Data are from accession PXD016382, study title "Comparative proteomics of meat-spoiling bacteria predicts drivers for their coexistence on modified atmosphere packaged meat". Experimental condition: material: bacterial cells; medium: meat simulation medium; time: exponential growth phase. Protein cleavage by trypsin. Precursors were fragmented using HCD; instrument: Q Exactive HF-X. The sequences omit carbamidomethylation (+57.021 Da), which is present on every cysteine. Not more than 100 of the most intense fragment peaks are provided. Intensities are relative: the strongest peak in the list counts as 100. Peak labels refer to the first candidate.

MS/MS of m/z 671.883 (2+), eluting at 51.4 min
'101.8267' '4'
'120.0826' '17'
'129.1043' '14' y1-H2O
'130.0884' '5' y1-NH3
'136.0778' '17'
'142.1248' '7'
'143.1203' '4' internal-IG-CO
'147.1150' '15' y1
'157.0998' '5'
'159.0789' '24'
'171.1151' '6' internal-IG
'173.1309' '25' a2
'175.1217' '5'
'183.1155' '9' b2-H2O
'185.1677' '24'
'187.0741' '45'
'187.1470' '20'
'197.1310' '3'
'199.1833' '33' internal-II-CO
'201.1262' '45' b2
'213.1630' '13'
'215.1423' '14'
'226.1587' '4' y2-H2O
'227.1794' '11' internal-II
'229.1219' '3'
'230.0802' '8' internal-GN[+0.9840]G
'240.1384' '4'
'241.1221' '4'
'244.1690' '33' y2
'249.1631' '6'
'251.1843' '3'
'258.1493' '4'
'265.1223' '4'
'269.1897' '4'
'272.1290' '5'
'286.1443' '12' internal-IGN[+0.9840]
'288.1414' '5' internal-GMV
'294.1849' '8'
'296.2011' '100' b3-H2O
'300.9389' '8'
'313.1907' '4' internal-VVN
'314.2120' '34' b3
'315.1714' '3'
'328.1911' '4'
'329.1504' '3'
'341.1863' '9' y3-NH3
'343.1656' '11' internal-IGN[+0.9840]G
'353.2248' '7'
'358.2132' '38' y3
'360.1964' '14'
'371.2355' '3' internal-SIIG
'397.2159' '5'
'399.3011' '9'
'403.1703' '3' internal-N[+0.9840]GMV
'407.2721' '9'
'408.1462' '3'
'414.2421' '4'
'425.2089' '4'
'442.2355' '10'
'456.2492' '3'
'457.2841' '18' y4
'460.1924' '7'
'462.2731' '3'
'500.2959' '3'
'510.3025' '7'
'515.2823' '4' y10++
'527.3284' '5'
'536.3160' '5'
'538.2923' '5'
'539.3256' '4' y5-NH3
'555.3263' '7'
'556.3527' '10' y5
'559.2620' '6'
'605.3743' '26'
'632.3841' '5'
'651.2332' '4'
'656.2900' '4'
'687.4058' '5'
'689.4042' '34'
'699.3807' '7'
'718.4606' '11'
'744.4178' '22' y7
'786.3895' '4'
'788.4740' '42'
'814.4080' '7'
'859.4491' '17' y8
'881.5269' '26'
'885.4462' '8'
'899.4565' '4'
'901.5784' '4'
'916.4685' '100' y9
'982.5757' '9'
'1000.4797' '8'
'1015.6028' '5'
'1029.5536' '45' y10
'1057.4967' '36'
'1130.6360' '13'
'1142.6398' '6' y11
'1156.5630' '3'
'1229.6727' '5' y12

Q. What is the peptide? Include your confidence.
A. LSIIGN[+0.9840]GMVVNPK
Match confidence: 0.99

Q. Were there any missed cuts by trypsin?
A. None.

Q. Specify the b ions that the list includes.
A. b2 and b3.

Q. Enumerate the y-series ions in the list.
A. y1, y2, y3, y4, y5, y7, y8, y9, y10, y11 and y12.